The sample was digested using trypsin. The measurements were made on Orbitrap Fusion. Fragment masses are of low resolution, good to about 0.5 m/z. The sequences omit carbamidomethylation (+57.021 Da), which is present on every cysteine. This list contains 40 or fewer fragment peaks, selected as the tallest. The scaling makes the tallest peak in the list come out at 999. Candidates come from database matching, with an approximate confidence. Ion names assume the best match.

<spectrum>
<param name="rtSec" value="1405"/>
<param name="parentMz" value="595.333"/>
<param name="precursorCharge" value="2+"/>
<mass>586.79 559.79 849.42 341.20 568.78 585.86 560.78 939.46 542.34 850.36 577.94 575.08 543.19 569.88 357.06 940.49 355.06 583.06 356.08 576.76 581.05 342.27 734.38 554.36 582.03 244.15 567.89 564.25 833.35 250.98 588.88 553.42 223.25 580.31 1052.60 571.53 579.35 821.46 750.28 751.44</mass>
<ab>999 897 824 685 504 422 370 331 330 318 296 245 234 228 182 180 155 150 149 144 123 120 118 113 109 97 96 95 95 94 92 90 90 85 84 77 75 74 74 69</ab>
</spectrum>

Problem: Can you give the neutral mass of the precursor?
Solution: The m/z less the proton mass (1.00728), all multiplied by 2, is 1188.651 Da.

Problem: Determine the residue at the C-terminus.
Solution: Lysine, i.e. K.

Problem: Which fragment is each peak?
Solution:
ion	m/z
y2 +PK	244.15
y3 +P	341.20
y5 +LV	553.42
y8 +QEE	939.46
y9 +I	1052.60
b2 +HI	250.98
b6	750.28
b7 +V	849.42
a2	223.25
a7	821.46
precursor-H2O++	586.79
b7 iso1	850.36
y8 iso1	940.49

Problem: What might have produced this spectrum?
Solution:
* HIQEELVPPK, very high, 99%

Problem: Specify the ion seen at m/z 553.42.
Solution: m/z 553.42 is assigned as y5, that is, the last 5 residues (LVPPK), charge 1+.

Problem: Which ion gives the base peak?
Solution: The peak at m/z 586.79 is the ion precursor-H2O++, which here means the whole peptide after loss of water.

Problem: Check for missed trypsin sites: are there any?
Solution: The peptide contains none.

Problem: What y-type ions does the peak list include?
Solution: y2, y3, y5, y8 and y9.